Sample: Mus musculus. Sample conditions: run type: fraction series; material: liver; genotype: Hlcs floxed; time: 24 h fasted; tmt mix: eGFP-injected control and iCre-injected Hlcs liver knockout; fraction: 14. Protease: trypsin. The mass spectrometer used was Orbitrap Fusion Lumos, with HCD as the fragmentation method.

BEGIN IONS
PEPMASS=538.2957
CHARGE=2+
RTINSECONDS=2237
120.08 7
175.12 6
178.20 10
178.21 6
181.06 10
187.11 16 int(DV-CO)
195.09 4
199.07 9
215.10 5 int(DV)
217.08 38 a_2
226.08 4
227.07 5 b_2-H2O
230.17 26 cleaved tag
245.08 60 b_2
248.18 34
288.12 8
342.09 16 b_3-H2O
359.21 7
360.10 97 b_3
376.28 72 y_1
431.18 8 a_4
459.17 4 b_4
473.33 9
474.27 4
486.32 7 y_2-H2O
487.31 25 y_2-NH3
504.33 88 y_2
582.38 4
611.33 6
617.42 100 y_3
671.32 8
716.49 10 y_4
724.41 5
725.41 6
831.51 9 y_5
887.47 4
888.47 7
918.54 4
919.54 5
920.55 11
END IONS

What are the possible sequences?
1. DEDVLQK[+229.1629] (confidence 99%)

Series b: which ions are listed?
b2, b3 and b4.

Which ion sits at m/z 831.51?
The peak at m/z 831.51 is the ion y_5, which here means the last 5 residues (DVLQK), charge 1+.